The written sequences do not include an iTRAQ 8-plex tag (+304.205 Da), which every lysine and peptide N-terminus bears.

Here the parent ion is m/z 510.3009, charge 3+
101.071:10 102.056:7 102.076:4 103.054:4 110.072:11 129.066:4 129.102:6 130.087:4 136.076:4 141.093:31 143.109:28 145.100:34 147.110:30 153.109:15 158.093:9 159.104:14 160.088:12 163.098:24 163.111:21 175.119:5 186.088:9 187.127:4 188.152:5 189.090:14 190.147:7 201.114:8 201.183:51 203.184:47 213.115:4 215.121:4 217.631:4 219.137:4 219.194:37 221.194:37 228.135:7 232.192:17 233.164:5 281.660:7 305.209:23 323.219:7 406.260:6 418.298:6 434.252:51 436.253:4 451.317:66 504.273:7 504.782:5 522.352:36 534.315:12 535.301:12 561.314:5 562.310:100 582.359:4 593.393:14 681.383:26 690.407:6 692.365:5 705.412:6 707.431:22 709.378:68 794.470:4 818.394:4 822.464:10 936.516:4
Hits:
#1 EQFINAAK 99%
Mass error: -4.0 ppm; Intensity explained: 46%; Cleavages seen: 7 of 7
Peaks accounted for:
101.071 10 Q immonium
102.056 7 E immonium
102.076 4 ?
103.054 4 ?
110.072 11 ?
129.066 4 ?
129.102 6 ?
130.087 4 ?
136.076 4 ?
141.093 31 ?
143.109 28 ?
145.100 34 ?
147.110 30 ?
153.109 15 ?
158.093 9 internal-NA-CO
159.104 14 ?
160.088 12 ?
163.098 24 ?
163.111 21 ?
175.119 5 ?
186.088 9 internal-NA
187.127 4 ?
188.152 5 ?
189.090 14 ?
190.147 7 ?
201.114 8 ?
201.183 51 ?
203.184 47 ?
213.115 4 ?
215.121 4 ?
217.631 4 ?
219.137 4 ?
219.194 37 ?
221.194 37 ?
228.135 7 internal-IN
232.192 17 ?
233.164 5 ?
281.660 7 ?
305.209 23 whole tag
323.219 7 ?
406.260 6 a1
418.298 6 ?
434.252 51 b1
436.253 4 ?
451.317 66 y1
504.273 7 ?
504.782 5 ?
522.352 36 y2
534.315 12 a2
535.301 12 ?
561.314 5 ?
562.310 100 b2
582.359 4 ?
593.393 14 y3
681.383 26 a3
690.407 6 y4-NH3
692.365 5 ?
705.412 6 ?
707.431 22 y4
709.378 68 b3
794.470 4 a4
818.394 4 ?
822.464 10 b4
936.516 4 b5

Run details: Plasma/serum diluted in PBS, differential centrifugation, ultracentrifugation at 160,000 x g with 0.22 µm filtration to isolate sEVs; trypsin digestion, iTRAQ 8-plex labelling, two-dimensional LC, Q Exactive Orbitrap DDA top 20. Conditions of this sample: organism: Mus musculus; strain: C57BL/6; material: circulating small extracellular vesicles from blood; extract: ultracentrifugation-purified small extracellular vesicles, tryptic peptides; diet: control diet and high fat diet samples mixed (iTRAQ). Cleavage enzyme: trypsin. Instrument for these spectra: Q Exactive.